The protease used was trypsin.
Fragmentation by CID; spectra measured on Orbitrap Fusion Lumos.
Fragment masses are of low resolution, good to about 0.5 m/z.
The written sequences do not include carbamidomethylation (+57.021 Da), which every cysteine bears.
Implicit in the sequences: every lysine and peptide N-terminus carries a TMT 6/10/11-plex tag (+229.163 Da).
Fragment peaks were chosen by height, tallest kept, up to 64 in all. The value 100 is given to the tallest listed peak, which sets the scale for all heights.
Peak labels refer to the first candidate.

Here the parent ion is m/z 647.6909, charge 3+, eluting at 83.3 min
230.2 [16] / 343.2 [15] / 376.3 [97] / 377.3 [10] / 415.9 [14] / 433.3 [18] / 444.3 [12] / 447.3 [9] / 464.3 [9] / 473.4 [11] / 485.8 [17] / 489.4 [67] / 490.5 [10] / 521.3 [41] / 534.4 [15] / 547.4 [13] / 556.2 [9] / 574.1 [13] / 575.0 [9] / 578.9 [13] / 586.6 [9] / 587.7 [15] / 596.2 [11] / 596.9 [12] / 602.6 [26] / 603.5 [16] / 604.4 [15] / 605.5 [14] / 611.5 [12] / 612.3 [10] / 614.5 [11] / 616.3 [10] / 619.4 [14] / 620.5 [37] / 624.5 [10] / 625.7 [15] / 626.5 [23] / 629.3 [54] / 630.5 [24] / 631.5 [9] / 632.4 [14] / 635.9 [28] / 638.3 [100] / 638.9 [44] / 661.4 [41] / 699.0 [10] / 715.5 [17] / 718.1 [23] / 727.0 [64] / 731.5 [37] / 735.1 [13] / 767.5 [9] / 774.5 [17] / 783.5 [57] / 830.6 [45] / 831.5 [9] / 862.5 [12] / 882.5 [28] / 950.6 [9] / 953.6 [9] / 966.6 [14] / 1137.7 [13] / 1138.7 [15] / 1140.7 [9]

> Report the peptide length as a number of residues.
Residues: 14.

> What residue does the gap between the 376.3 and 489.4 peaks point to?
The gap amounts to 113.1; the matching residue is leucine or isoleucine (L/I) at residue mass 113.1.

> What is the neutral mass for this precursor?
The neutral mass is 1940.051 Da, from (m/z − 1.00728) × 3.

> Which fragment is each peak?
376.3 y1 | 377.3 y1 M+1 | 444.3 b7++ | 464.3 b2 | 485.8 b8-H2O++ | 489.4 y2 | 490.5 y2 M+1 | 521.3 b9-H2O++ | 578.9 b10-H2O++ | 620.5 y3 | 632.4 b4 | 661.4 b11++ | 718.1 b12-H2O++ | 727.0 b12++ | 731.5 b5 | 767.5 y4 | 774.5 b13-H2O++ | 783.5 b13++ | 830.6 b6 | 831.5 b6 M+1 | 882.5 y5 | 953.6 y6

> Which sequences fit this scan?
SFPAVVGTADM[Oxidation]MLK
Probability correct: 0.98

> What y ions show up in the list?
y1, y2, y3, y4, y5 and y6.

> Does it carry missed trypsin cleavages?
No missed cleavages.

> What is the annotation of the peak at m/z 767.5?
m/z 767.5 is due to y4, that is, the last 4 residues (MMLK), charge 1+.

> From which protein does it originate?
Carboxysome assembly protein CcmO (ccmO, P46205), residues 24 to 37.